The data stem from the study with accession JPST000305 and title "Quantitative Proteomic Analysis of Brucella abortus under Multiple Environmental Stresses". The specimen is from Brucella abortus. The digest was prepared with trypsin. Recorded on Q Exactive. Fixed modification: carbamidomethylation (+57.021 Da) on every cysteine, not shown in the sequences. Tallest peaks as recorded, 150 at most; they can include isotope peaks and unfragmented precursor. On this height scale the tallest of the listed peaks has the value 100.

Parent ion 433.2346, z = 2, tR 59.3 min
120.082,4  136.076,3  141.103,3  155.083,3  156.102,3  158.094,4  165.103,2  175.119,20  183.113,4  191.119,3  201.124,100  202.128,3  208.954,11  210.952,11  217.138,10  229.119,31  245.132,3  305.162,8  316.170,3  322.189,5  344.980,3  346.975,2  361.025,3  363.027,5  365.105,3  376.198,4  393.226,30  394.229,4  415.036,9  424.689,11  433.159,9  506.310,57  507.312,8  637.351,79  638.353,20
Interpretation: DLMLAFR
Certainty: confident, 99%
Theoretical neutral mass: 864.4528 Da
Mass error: +2.2 ppm
Bonds covered: 5 of 6
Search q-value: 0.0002
Taxon: Brucella abortus
Precursor neutral mass: 864.455 Da
Order taken from the database: D1-L2
Peak identities:
y(1) 175.12
y(2) 322.19
y(3) 393.23
y(4) 506.31
y(5) 637.35
b(2) 229.12
y(1)-NH3 158.09
y(2)-NH3 305.16
y(3)-NH3 376.20
a(2) 201.12
internal-LM-CO 217.14
internal-LM 245.13
internal-MLA 316.17
imm. F 120.08
a(2) isotope 202.13
y(3) isotope 394.23
y(4) isotope 507.31
y(5) isotope 638.35